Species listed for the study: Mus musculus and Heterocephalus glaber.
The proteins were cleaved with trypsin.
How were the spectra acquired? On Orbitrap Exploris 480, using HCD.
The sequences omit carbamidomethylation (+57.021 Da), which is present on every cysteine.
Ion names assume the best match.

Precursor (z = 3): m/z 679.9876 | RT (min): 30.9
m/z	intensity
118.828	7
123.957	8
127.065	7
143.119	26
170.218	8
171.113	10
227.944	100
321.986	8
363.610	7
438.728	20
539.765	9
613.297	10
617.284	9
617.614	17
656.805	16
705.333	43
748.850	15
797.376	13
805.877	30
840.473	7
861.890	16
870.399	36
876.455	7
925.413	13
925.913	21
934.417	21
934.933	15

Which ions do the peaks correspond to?
143.119 a2
171.113 b2
438.728 y7++
539.765 y9++
613.297 y10++
656.805 y11++
705.333 y12++
748.850 y13++
797.376 y14-NH3++
805.877 y14++
861.890 y15-NH3++
870.399 y15++
876.455 y7
925.413 y16-H2O++
925.913 y16-NH3++
934.417 y16++

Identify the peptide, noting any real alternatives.
AVQENSPSFSDLSESRER - near certain, 99%

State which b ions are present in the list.
b2.

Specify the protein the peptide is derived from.
Myopalladin (Mypn, A0AAX6SYS4, Heterocephalus glaber), residues 193 to 210; it is shared, with other genes numbering 1.